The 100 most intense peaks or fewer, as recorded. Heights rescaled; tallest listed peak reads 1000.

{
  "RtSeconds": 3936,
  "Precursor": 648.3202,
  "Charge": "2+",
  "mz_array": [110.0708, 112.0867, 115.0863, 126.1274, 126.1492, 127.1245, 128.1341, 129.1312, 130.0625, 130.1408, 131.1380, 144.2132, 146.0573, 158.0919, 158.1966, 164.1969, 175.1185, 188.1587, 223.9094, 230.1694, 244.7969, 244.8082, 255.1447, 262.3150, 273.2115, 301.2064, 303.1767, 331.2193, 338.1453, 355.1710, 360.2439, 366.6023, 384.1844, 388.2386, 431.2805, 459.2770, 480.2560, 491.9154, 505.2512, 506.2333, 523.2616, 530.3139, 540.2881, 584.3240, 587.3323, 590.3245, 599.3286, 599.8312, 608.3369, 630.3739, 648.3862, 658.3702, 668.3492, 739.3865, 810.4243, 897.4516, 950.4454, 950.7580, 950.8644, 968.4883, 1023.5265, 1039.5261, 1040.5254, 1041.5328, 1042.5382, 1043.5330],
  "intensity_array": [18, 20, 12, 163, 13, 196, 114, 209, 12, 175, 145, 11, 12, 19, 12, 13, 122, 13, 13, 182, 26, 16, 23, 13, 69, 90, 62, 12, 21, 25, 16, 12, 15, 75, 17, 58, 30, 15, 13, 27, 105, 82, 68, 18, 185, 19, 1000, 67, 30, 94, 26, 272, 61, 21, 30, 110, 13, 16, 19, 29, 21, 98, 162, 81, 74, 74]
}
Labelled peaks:
* 175.1185 = y(1) +R
* 303.1767 = y(2) +Q
* 301.2064 = b(1) +[TMT6plex]-A
* 388.2386 = b(2) +S
* 459.2770 = b(3) +A
* 530.3139 = b(4) +A
* 587.3323 = b(5) +G
* 658.3702 = b(6) +A
* 158.0919 = y(1)-NH3
* 540.2881 = y(5)-H3PO4
* 668.3492 = y(7)-H3PO4
* 739.3865 = y(8)-H3PO4
* 810.4243 = y(9)-H3PO4
* 897.4516 = y(10)-H3PO4
* 273.2115 = a(1)
* 360.2439 = a(2)
* 431.2805 = a(3)
* 630.3739 = a(6)
* 599.3286 = parent-H3PO4²⁺
* 112.0867 = R-NH3 immonium
* 230.1694 = tag ion
* 126.1274 = reporter ion
* 127.1245 = reporter ion
* 128.1341 = reporter ion
* 129.1312 = reporter ion
* 130.1408 = reporter ion
* 131.1380 = reporter ion
* 599.8312 = parent-H3PO4²⁺ 13C
Interpretation: [TMT6plex]-ASAAGAPAS[Phospho]QR - confident
Mods: a TMT 6/10/11-plex tag on the N-terminus and phosphorylation on S9; Elemental formula: C47[13C]4H88N16[15N]O20P; Calculated monoisotopic mass: 1294.6234 Da; Error: +1.9 ppm; Matched intensity: 76%; Protein match: Uncharacterized protein (CHLRE_01g034500v5, A0A2K3E742); Location: 3282-3292; Protein's organism: Chlamydomonas reinhardtii; Precursor neutral mass: 1294.626 Da; Stretches of unproven order: P7-S9

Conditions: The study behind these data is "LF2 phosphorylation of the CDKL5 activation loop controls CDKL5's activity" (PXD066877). The origin of the sample is Chlamydomonas reinhardtii. Recorded for this sample: method: TMT 6-plex, Q Exactive Plus. Protease for the digest: trypsin. MS/MS fragmentation: HCD.